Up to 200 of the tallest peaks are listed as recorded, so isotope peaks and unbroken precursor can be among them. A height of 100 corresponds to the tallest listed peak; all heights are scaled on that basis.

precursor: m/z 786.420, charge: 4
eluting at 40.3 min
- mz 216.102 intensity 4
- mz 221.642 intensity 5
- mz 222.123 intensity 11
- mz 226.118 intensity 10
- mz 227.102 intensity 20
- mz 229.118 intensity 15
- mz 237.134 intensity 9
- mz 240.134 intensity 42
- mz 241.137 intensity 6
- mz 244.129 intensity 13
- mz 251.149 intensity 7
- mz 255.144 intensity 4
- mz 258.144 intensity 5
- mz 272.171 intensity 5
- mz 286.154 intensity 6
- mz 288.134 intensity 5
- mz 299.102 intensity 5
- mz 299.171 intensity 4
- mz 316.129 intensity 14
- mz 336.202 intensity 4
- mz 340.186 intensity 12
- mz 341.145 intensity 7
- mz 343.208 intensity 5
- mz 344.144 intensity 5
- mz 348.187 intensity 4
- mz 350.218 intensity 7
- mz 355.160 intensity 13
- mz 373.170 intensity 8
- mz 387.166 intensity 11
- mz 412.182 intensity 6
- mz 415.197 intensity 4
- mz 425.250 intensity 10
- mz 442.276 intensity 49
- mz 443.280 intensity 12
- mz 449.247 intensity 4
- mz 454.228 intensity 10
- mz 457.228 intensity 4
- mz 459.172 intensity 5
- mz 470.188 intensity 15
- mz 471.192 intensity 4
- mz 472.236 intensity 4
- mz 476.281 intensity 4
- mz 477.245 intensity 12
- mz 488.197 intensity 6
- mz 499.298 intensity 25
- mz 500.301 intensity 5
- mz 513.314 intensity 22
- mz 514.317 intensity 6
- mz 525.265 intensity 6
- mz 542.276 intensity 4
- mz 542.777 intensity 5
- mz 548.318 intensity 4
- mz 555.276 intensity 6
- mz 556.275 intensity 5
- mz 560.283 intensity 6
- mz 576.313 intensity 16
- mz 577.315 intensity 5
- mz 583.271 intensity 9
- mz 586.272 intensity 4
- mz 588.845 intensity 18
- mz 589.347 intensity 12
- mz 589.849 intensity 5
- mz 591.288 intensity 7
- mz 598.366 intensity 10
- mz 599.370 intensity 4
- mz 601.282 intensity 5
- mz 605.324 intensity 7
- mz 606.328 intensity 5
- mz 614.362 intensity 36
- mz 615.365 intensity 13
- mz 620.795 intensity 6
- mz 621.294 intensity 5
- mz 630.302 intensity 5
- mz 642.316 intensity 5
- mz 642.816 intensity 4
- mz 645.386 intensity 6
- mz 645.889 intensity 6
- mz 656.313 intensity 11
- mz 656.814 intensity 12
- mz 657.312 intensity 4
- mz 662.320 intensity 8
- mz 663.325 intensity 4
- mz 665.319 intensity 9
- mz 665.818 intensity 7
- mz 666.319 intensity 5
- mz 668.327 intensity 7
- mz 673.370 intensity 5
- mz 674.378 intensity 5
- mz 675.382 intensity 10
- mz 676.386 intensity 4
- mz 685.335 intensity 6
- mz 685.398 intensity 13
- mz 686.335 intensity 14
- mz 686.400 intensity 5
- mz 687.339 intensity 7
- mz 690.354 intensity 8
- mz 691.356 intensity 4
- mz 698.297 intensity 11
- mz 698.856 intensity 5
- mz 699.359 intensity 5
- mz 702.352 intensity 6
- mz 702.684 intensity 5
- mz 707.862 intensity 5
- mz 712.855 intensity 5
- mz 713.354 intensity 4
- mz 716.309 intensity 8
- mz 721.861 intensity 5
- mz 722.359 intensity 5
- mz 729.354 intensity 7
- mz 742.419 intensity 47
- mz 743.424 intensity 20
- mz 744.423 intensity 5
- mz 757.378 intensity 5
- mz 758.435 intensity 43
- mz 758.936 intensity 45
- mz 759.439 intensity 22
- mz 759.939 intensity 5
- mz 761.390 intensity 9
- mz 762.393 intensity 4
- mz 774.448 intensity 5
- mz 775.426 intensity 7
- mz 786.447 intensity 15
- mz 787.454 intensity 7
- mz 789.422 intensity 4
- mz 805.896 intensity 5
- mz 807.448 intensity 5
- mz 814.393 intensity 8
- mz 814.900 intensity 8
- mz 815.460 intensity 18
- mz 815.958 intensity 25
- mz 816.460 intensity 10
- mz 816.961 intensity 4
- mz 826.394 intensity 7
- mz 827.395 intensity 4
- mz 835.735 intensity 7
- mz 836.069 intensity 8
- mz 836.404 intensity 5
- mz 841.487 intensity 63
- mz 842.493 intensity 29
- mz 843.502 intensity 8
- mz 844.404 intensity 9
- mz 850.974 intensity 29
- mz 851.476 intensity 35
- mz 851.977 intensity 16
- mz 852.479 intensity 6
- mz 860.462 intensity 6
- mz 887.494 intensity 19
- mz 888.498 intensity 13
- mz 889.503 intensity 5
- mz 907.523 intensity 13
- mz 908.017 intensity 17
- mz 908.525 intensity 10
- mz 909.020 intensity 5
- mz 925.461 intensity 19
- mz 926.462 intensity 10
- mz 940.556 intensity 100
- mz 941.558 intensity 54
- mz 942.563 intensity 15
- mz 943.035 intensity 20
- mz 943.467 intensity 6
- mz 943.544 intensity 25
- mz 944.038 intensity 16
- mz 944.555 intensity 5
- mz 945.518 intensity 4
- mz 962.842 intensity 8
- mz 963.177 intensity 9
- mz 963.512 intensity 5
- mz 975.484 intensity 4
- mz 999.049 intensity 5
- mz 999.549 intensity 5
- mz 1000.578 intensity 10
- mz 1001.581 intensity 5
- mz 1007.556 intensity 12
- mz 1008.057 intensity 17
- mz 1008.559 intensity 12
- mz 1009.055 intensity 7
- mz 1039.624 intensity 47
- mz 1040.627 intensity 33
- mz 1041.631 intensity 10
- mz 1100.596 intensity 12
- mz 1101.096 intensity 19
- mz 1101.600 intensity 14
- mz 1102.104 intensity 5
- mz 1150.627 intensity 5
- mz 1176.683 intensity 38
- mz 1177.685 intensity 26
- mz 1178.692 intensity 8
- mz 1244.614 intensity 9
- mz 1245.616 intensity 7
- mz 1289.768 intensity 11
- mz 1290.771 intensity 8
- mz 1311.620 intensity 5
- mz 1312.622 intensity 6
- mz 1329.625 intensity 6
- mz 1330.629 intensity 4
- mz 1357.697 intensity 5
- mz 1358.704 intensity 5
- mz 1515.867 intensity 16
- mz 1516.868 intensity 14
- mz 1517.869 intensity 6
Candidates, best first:
1. EKDDIDKVWEALANPELHVVVQTAPAVR (0.99)
Modifications: none; Monoisotopic mass: 3141.6459 Da; Protein: Hydrogenase, Fe-only (Cthe_0342, A3DCA1); Protein positions: 208-235; Species: Acetivibrio thermocellus; Neutral mass: 3141.651 Da
What each peak is:
* 442.276 = y4
* 221.642 = y4++
* 513.314 = y5
* 614.362 = y6
* 742.419 = y7
* 841.487 = y8
* 940.556 = y9
* 1039.624 = y10
* 1176.683 = y11
* 588.845 = y11++
* 1289.768 = y12
* 645.386 = y12++
* 1515.867 = y14
* 758.435 = y14++
* 815.460 = y15++
* 850.974 = y16++
* 907.523 = y17++
* 943.035 = y18++
* 1007.556 = y19++
* 1100.596 = y20++
* 258.144 = b2
* 373.170 = b3
* 488.197 = b4
* 601.282 = b5
* 716.309 = b6
* 844.404 = b7
* 943.467 = b8
* 472.236 = b8++
* 1329.625 = b11
* 665.319 = b11++
* 721.861 = b12++
* 757.378 = b13++
* 814.393 = b14++
* 425.250 = y4-NH3
* 299.171 = y6-NH3++
* 999.049 = y19-NH3++
* 240.134 = b2-H2O
* 355.160 = b3-H2O
* 470.188 = b4-H2O
* 583.271 = b5-H2O
* 698.297 = b6-H2O
* 826.394 = b7-H2O
* 925.461 = b8-H2O
* 620.795 = b10-H2O++
* 1311.620 = b11-H2O
* 656.313 = b11-H2O++
* 712.855 = b12-H2O++
* 975.484 = b17-NH3++
* 227.102 = internal PE
* 229.118 = internal DI
* 237.134 = internal HV
* 244.129 = internal KD
* 251.149 = internal LH
* 286.154 = internal VW
* 288.134 = internal WE-CO
* 316.129 = internal WE
* 336.202 = internal HVV
* 340.186 = internal PEL
* 341.145 = internal NPE
* 344.144 = internal DDI
* 350.218 = internal LHV
* 387.166 = internal WEA
* 412.182 = internal ANPE
* 415.197 = internal VWE
* 454.228 = internal NPEL
* 459.172 = internal DDID
* 477.245 = internal PELH
* 576.313 = internal PELHV
* 675.382 = internal PELHVV
* 241.137 = b2-H2O iso1
* 443.280 = y4 iso1
* 471.192 = b4-H2O iso1
* 514.317 = y5 iso1
* 577.315 = internal PELHV iso1
* 589.347 = y11++ iso1
* 589.849 = y11++ iso2
* 615.365 = y6 iso1
* 621.294 = b10-H2O++ iso1
* 645.889 = y12++ iso1
* 656.814 = b11-H2O++ iso1
* 657.312 = b11-H2O++ iso2
* 665.818 = b11++ iso1
* 666.319 = b11++ iso2
* 676.386 = internal PELHVV iso1
* 713.354 = b12-H2O++ iso1
* 722.359 = b12++ iso1
* 743.424 = y7 iso1
* 744.423 = y7 iso2
* 758.936 = y14++ iso1
* 759.439 = y14++ iso2
* 759.939 = y14++ iso3
* 814.900 = b14++ iso1
* 815.958 = y15++ iso1
* 816.460 = y15++ iso2
* 816.961 = y15++ iso3
* 827.395 = b7-H2O iso1
* 842.493 = y8 iso1
* 843.502 = y8 iso2
* 851.476 = y16++ iso1
* 851.977 = y16++ iso2
* 852.479 = y16++ iso3
* 908.017 = y17++ iso1
* 908.525 = y17++ iso2
* 909.020 = y17++ iso3
* 926.462 = b8-H2O iso1
* 941.558 = y9 iso1
* 942.563 = y9 iso2
* 943.544 = y18++ iso1
* 944.038 = y18++ iso2
* 999.549 = y19-NH3++ iso1
* 1008.057 = y19++ iso1
* 1008.559 = y19++ iso2
* 1009.055 = y19++ iso3
* 1040.627 = y10 iso1
* 1041.631 = y10 iso2
* 1101.096 = y20++ iso1
* 1101.600 = y20++ iso2
* 1102.104 = y20++ iso3
* 1177.685 = y11 iso1
* 1178.692 = y11 iso2
* 1290.771 = y12 iso1
* 1312.622 = b11-H2O iso1
* 1330.629 = b11 iso1
* 1516.868 = y14 iso1
* 1517.869 = y14 iso2

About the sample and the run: The sample: organism: SEM1b microbial consortium (Ruminiclostridium thermocellum, Coprothermobacter proteolyticus, Methanothermobacter thermautotrophicus and others); material: cells from culture; medium: spruce cellulose medium; time: 18 h. Digest: trypsin. Peptides were fragmented with HCD and the spectra were recorded on Q Exactive.